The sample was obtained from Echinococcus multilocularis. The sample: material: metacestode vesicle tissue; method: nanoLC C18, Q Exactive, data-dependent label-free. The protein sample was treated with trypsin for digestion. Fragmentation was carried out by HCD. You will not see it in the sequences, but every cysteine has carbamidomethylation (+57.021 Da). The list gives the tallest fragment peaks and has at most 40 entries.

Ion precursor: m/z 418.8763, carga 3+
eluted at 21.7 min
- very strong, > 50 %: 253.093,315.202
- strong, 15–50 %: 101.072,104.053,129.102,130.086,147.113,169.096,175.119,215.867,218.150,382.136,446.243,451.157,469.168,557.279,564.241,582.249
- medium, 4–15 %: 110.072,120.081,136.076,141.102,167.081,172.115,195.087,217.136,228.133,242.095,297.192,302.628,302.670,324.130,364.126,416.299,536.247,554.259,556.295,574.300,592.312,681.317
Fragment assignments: y1 +K 147.113 | y2 +A 218.150 | y3 +P 315.202 | y4 +M 446.243 | y5 +Q 574.300 | b2 +DH 253.093 | b3 +E 382.136 | b4 +S 469.168 | b5 +I 582.249 | b6 +V 681.317 | y1-H2O 129.102 | y1-NH3 130.086 | y3-H2O 297.192 | y5-NH3 557.279 | b3-H2O 364.126 | b4-H2O 451.157 | b5-H2O 564.241 | a5 554.259 | int(PA-CO) 141.102 | int(PA) 169.096 | int(VQ) 228.133 | imm. Q 101.072 | imm. M 104.053 | imm. H 110.072
Top hit: DHESIVQMPAK (0.99)
Mods: none
Elemental formula: C53H87N15O18S
Share of listed intensity explained: 80%
Cleavages seen: 9 of 10
Source protein: Major vault protein (EmuJ_000142500, M5A7J4)
Stretches of unproven order: D1-H2